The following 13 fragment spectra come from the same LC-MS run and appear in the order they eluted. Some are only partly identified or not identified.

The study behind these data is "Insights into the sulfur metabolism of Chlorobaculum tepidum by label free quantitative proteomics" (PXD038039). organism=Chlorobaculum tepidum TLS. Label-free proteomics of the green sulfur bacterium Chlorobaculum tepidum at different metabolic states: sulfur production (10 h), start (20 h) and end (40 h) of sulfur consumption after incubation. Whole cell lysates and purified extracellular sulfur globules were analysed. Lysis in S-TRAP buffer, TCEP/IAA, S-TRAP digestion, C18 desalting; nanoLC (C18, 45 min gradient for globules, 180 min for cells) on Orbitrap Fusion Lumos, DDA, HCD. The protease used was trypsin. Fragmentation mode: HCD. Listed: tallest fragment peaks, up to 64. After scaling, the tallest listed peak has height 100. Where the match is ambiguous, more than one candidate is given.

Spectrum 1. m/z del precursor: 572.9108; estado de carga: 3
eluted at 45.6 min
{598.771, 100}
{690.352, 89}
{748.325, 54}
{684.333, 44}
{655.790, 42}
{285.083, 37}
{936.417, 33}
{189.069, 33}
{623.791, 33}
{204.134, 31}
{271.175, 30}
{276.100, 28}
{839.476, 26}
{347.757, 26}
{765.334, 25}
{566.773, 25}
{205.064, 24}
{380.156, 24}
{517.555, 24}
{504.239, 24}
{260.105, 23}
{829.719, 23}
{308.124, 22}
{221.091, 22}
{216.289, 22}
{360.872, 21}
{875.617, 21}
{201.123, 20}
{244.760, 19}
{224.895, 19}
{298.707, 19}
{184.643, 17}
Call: GM[+15.9949]AMNPVDHPM[+15.9949]GGGEGK
Match probability: 70%
Other possibilities: GMAM[+15.9949]NPVDHPM[+15.9949]GGGEGK, probability 20%
The peaks do not settle the modification site.
Source protein: Large ribosomal subunit protein uL2 (rplB, Q8KAH5)
Labelled peaks (top candidate): y2 (204.134), b2 (205.064), b3 (276.100), y6 (504.239), y12-CH4SO++ (566.773), y12++ (598.771), y13-CH4SO++ (623.791), y13++ (655.790), y8-CH4SO (684.333), y8 (748.325), y10-CH4SO (936.417)

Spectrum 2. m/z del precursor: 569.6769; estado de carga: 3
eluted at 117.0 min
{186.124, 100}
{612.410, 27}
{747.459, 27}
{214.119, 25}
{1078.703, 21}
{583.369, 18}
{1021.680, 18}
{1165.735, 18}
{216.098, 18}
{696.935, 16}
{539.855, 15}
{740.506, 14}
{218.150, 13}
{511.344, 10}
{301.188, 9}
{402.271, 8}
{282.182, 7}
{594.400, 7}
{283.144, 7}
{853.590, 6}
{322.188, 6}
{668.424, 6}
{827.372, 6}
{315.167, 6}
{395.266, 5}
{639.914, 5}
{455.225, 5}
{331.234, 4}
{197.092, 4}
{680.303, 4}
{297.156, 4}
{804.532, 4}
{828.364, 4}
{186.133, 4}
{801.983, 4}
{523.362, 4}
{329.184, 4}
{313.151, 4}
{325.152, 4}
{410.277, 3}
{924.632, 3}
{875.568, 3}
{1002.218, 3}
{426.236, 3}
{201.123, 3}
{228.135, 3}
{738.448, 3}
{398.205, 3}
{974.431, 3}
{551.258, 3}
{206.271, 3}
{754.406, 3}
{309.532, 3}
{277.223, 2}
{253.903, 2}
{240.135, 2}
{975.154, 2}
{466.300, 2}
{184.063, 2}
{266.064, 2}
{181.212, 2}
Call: NVTGGLSGPAIKPIALAK
Match probability: 99%
Chemical formula: C77H135N21O22
Source protein: Dihydroorotate dehydrogenase (pyrDI, Q8KC29)
Labelled peaks: a2 (186.124), b2-NH3 (197.092), y2-NH3 (201.123), b2 (214.119), internal TGG (216.098), y2 (218.150), internal GGL (228.135), internal PAI (282.182), b3-H2O (297.156), internal SGPA (313.151), b3 (315.167), internal TGGL (329.184), y3 (331.234), internal PIAL (395.266), y4 (402.271), internal PAIK (410.277), y10++ (511.344), y11++ (539.855), y12++ (583.369), y6 (612.410), y13++ (639.914), y14++ (668.424), y15++ (696.935), y16-H2O++ (738.448), y7 (740.506), y16++ (747.459), y8 (853.590), y9 (924.632), y10 (1021.680), y11 (1078.703), y12 (1165.735)

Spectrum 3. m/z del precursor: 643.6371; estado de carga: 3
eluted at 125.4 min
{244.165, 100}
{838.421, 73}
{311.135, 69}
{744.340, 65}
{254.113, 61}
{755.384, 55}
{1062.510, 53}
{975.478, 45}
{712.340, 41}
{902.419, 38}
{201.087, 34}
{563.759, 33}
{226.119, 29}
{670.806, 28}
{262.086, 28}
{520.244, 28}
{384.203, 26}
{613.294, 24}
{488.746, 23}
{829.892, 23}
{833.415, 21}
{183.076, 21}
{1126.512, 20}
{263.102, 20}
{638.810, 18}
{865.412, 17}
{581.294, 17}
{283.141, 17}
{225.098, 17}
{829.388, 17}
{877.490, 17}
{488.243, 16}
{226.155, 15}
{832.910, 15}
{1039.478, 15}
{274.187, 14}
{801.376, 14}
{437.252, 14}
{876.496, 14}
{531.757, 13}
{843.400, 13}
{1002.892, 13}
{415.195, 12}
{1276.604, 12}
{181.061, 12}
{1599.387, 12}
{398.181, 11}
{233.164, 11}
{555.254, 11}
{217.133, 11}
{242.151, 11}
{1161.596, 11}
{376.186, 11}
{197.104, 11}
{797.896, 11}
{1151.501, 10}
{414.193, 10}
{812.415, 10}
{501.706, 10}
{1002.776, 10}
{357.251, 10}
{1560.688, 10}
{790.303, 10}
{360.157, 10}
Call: EAAGLFDVSHM[+15.9949]GNFYVR
Match probability: 99%
Chemical formula: C86H125N23O26S
Source protein: Aminomethyltransferase (gcvT, Q8KBJ9)
Labelled peaks: b2-H2O (183.076), b2 (201.087), internal AGL (242.151), b3-H2O (254.113), y2 (274.187), b4-H2O (311.135), internal LFD (376.186), y3 (437.252), y8-CH4SO++ (488.243), y8++ (520.244), y9-CH4SO++ (531.757), y9++ (563.759), y10-CH4SO++ (581.294), y10++ (613.294), y11-CH4SO++ (638.810), y11++ (670.806), y12-CH4SO++ (712.340), y12++ (744.340), y6 (755.384), y14++ (829.388), y14++ 13C (829.892), y7-CH4SO (838.421), y7 (902.419), y8-CH4SO (975.478), y8 (1039.478), y9-CH4SO (1062.510), y9 (1126.512), y11-CH4SO (1276.604)

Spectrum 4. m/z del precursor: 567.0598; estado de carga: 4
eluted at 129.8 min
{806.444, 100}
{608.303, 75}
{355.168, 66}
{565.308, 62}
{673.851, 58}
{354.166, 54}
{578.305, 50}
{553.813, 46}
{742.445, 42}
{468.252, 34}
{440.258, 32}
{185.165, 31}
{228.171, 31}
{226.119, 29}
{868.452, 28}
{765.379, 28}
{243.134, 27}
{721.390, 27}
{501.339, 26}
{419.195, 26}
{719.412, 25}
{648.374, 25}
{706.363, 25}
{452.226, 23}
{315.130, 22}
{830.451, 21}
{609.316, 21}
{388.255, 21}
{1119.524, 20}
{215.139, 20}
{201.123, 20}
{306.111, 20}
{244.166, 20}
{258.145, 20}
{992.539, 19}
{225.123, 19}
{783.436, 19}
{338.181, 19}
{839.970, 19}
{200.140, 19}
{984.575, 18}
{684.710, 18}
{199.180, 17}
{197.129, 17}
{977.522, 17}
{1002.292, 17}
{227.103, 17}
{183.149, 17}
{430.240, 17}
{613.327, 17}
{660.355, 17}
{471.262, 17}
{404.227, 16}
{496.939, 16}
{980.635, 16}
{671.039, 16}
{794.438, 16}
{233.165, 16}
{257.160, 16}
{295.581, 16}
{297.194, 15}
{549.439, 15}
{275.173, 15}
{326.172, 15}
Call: VKIGDKTYSPQEISAM[+15.9949]ILQK
Match probability: 98%
Chemical formula: C100H169N25O32S
Source protein: Chaperone protein DnaK (dnaK, Q8KEP3)
Labelled peaks: b2 (228.171), y2-H2O (257.160), y2-NH3 (258.145), y2 (275.173), internal SAM[+15.9949] (306.111), y3 (388.255), internal ISAM[+15.9949] (419.195), y4 (501.339), y5 (648.374), b12++ (673.851), y6 (719.412), b13-H2O++ (721.390), b7 (742.445), y7 (806.444), y15-NH3++ (868.452), y9-CH4SO (984.575), b9 (992.539)

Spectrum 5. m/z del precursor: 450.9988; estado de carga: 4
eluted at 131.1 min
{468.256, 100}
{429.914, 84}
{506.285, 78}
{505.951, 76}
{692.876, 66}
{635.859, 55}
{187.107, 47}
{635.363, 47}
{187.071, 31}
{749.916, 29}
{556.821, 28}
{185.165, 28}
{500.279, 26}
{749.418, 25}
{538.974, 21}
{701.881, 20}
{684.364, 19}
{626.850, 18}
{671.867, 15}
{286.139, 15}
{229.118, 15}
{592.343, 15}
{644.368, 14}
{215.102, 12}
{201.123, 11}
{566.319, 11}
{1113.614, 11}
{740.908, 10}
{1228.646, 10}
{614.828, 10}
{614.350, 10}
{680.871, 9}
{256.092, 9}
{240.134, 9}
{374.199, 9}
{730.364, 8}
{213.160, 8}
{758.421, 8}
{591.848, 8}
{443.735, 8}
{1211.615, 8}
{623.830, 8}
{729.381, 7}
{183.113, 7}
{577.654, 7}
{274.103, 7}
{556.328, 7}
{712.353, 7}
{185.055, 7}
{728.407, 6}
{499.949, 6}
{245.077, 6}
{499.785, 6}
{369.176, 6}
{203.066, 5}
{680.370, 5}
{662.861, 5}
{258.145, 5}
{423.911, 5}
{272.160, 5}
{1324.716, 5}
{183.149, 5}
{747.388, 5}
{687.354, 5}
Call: ADVLDSALLRPGRFDR
Match probability: 90%
Chemical formula: C78H129N25O24
Source protein: ATP-dependent zinc metalloprotease FtsH (ftsH-1, Q8KG41)
Labelled peaks: internal DS-H2O (185.055), internal VL-CO (185.165), b2 (187.071), internal DV-CO (187.107), internal LD-CO (201.123), internal DS (203.066), internal VL (213.160), internal DV (215.102), internal LD (229.118), internal DSA-H2O (256.092), a3 (258.145), internal SAL (272.160), internal DSA (274.103), b3 (286.139), y6++ (374.199), y11+++ (429.914), y7-NH3++ (443.735), y12+++ (468.256), y8-H2O++ (499.785), y8-NH3++ (500.279), y13+++ (505.951), y13+++ 13C (506.285), y14+++ (538.974), y9-H2O++ (556.328), y9-NH3++ (556.821), y10-H2O++ (591.848), y10-NH3++ (592.343), y11-H2O++ (635.363), y11-NH3++ (635.859), y11++ (644.368), y12-H2O++ (692.876), y12++ (701.881), y6-H2O (729.381), y6-NH3 (730.364), y6 (747.388), y13-H2O++ (749.418), y13-NH3++ (749.916), y13++ (758.421)

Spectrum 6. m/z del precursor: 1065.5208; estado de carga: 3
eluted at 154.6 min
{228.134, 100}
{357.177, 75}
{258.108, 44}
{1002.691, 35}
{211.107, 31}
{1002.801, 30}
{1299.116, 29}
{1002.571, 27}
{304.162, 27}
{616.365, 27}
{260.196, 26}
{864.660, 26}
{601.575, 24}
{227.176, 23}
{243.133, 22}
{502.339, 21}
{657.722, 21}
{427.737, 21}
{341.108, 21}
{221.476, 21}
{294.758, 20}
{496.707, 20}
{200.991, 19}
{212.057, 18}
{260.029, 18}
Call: VQELGAGEILLTSMDRDGTQEGYDNEILK
Match probability: 60%
Labelled peaks: b2-NH3 (211.107), b2 (228.134), internal AGE (258.108), y2 (260.196), b3 (357.177), y5 (616.365), y23++ (1299.116)

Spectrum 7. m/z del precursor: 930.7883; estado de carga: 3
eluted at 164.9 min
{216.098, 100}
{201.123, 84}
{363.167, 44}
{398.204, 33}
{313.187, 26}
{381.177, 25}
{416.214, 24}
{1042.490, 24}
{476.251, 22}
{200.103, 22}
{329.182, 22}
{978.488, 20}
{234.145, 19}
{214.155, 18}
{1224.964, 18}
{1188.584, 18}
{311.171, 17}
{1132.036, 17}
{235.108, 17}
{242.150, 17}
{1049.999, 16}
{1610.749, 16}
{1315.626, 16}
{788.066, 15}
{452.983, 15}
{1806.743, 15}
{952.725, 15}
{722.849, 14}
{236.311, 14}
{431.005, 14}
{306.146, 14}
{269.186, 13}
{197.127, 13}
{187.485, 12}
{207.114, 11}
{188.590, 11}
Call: SLSQIYAQLIDDESGKTLM[+15.9949]AASSMSK
Match probability: 45%
Other possibilities: SLSQIYAQLIDDESGKTLMAASSM[+15.9949]SK, probability 15%
The peaks do not settle the modification site.
Labelled peaks (top candidate): b2 (201.123), y2 (234.145), internal LSQ-H2O (311.171), internal AQL (313.187), internal LSQ (329.182), internal YAQ (363.167), b4-H2O (398.204), b4 (416.214), internal QIYA (476.251), y10-CH4SO (978.488), y10 (1042.490), y20++ (1049.999)

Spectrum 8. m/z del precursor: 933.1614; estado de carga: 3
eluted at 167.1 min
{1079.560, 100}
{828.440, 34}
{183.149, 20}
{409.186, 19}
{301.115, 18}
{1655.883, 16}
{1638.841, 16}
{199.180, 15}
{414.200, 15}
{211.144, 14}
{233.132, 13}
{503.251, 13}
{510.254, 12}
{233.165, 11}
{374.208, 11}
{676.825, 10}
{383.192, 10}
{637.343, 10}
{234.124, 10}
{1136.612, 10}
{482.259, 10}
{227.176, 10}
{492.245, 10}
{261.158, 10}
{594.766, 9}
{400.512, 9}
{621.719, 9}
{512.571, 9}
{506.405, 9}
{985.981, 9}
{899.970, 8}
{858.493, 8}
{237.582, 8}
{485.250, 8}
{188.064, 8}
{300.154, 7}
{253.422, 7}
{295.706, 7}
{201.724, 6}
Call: LLNGEIPIYEPGLDTIVSENLREGR
Match probability: 60%
Labelled peaks: a2 (199.180), b2 (227.176), internal GEI (300.154), internal NGE (301.115), internal PIY (374.208), internal PGLD (383.192), internal LNGE (414.200), internal PIYE (503.251), b5-NH3 (510.254), y11++ (637.343), y15++ (828.440), y19++ (1079.560), y15-NH3 (1638.841), y15 (1655.883)

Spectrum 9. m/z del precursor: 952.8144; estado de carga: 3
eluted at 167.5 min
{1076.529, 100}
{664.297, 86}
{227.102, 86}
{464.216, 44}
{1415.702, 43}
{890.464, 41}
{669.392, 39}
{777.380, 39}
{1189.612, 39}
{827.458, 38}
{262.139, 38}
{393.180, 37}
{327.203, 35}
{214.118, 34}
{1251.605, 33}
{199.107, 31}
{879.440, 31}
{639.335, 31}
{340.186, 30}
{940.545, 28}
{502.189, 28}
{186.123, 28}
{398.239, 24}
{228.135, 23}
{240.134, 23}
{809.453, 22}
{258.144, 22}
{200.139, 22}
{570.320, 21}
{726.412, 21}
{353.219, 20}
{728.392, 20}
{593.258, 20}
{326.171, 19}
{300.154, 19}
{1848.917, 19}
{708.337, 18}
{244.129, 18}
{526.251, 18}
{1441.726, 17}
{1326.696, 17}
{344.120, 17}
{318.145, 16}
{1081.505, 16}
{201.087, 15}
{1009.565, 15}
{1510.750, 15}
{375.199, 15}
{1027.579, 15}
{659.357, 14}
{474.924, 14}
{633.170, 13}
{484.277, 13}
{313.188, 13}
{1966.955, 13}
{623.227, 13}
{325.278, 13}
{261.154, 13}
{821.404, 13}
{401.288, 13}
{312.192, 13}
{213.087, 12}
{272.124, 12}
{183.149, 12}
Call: KEIAQVGTISANNDPEIGELIAEAMDK
Match probability: 99%
Chemical formula: C121H202N32O45S
Source protein: Chaperonin GroEL (groEL, Q8KF02)
Labelled peaks: internal PE-CO (199.107), internal QV-CO (200.139), internal AE (201.087), internal DP (213.087), internal PE (227.102), internal QV (228.135), b2-H2O (240.134), y2-H2O (244.129), b2 (258.144), y2 (262.139), internal AEA (272.124), internal EIG (300.154), internal IAQ (313.188), internal PEI (340.186), internal NND (344.120), b3-H2O (353.219), y3 (393.180), y4 (464.216), internal PEIGE (526.251), b5 (570.320), y5 (593.258), internal PEIGEL (639.335), y6 (664.297), b6 (669.392), b7 (726.412), y7 (777.380), b8-H2O (809.453), b8 (827.458), y8 (890.464), b9 (940.545), b10-H2O (1009.565), b10 (1027.579), y10 (1076.529), y11 (1189.612), b13 (1326.696), y13 (1415.702), b14 (1441.726), b19 (1966.955)

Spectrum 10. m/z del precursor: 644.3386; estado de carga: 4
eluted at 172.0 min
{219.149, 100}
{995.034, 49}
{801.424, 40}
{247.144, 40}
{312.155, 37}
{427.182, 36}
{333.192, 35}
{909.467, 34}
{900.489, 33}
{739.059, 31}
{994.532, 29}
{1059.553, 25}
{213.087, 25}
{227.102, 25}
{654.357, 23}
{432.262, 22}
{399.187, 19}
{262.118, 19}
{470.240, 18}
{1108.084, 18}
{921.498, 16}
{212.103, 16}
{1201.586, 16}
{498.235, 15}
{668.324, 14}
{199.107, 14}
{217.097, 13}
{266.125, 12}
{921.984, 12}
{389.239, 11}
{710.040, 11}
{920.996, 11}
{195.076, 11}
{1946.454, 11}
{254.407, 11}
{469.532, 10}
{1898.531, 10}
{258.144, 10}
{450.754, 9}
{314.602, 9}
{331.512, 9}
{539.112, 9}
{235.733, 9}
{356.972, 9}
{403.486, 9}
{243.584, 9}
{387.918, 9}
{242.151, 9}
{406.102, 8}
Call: VFNPEFLNRIDDTIVFHQLEK
Match probability: 90%
Chemical formula: C119H180N30O34
Source protein: ATP-dependent Clp protease, ATP-binding subunit ClpC (clpC, Q8KFX9)
Labelled peaks: a2 (219.149), b2 (247.144), y2-H2O (258.144), a3 (333.192), y3 (389.239), y7++ (450.754), y5 (654.357), y6 (801.424), y7 (900.489), y15++ (920.996), y15++ 13C (921.498), y16++ (994.532), y16++ 13C (995.034)

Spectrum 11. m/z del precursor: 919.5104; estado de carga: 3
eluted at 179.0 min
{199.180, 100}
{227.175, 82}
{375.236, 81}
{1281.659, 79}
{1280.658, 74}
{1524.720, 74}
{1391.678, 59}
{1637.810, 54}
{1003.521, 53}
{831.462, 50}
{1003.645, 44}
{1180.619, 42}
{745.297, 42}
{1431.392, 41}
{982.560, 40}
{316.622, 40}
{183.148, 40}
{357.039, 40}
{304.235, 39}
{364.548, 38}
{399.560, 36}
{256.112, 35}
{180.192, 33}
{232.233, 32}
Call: LLLQNPTLLLLDEPTNHLDIDSLR
Match probability: 90%
Chemical formula: C123H206N32O39
Source protein: ABC transporter, ATP-binding protein (CT0375, Q8KFF2)
Labelled peaks: a2 (199.180), b2 (227.175), y3 (375.236), y7 (831.462), y11 (1280.658), y11 13C (1281.659), y12-H2O (1391.678), y13 (1524.720), y14 (1637.810)

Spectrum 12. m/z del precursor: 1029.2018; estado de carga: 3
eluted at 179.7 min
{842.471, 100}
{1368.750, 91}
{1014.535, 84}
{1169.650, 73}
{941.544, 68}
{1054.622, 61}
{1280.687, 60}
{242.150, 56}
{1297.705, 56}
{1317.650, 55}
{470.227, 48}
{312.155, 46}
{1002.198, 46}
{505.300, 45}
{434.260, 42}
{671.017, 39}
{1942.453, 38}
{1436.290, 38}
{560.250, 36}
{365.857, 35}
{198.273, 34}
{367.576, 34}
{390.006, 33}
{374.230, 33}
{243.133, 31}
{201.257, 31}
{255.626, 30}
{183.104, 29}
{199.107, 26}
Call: AGIESLDTVTAPTSSSSLAQDIVSHLASSIK
Match probability: 90%
Chemical formula: C131H221N35O50
Source protein: Uncharacterized protein (CT0397, Q8KFD0)
Labelled peaks: internal PT (199.107), b3 (242.150), internal IE (243.133), y4 (434.260), y5 (505.300), y8 (842.471), y9 (941.544), y20++ (1014.535), y10 (1054.622), y11 (1169.650), y12-NH3 (1280.687), y12 (1297.705), b27-H2O++ (1317.650), y13 (1368.750)

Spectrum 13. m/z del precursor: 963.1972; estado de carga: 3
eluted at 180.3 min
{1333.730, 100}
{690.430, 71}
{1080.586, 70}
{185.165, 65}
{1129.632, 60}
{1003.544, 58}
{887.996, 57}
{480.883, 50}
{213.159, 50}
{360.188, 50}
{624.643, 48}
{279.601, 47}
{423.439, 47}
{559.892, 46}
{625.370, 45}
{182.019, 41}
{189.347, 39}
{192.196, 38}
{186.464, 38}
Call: VLLQHVGFRPADKEALEQQILAALGGN
Match probability: 60%
Labelled peaks: a2 (185.165), b2 (213.159), y4 (360.188), b6 (690.430), b16++ (887.996), b19++ (1080.586), b12 (1333.730)